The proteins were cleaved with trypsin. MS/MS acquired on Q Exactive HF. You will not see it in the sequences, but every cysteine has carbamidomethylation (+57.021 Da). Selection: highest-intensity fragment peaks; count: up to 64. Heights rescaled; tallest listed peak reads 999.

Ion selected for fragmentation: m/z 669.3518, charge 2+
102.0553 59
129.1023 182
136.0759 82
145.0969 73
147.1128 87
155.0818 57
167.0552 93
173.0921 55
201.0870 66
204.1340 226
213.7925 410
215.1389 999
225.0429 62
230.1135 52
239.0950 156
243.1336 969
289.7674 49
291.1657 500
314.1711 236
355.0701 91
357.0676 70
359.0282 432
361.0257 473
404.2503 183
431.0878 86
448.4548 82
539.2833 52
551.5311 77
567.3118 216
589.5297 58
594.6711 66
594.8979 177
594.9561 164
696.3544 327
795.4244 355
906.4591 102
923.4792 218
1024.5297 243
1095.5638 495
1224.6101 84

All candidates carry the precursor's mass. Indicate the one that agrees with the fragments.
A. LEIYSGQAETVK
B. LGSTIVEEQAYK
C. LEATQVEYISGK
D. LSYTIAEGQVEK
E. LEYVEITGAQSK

Candidate C. Matched ions (b and y): 4 for A, 2 for B, 13 for C, 2 for D and 4 for E.

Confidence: 99%
Labelled peaks:
102.0553  imm E
129.1023  y1-H2O
136.0759  imm Y
145.0969  internal AT-CO
147.1128  y1
155.0818  internal AT-H2O
173.0921  internal AT
201.0870  internal EA
204.1340  y2
215.1389  a2
230.1135  internal TQ
243.1336  b2
291.1657  y3
314.1711  b3
404.2503  y4
539.2833  y10-H2O 2+
567.3118  y5
696.3544  y6
795.4244  y7
906.4591  y8-NH3
923.4792  y8
1024.5297  y9
1095.5638  y10
1224.6101  y11